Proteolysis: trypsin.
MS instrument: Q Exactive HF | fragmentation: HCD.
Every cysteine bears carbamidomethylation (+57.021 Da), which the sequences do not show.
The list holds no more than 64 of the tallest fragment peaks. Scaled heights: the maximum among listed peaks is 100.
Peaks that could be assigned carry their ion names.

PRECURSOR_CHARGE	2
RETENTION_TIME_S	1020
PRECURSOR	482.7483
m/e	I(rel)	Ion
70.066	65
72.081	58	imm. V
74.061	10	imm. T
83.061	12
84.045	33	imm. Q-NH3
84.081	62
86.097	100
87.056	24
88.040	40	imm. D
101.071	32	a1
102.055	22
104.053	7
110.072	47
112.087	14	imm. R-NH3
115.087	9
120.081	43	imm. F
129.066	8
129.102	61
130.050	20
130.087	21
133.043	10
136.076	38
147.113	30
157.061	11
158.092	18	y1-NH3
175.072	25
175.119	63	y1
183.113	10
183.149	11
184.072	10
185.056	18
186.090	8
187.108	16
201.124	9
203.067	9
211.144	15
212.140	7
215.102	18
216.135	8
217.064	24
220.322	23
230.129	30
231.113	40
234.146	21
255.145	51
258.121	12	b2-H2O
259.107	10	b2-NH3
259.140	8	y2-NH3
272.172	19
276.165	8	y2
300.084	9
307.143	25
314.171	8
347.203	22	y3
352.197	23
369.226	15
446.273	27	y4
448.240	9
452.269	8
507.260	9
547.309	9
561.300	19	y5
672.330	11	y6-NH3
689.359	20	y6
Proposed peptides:
- QFQDVATR (99%)
Elemental formula: C41H65N13O14
Monoisotopic mass: 963.4774 Da
Matched intensity: 30%
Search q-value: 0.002
Observed mass: 963.482 Da
Specificity: one end was not made by the enzyme
Order taken from the database: Q1-F2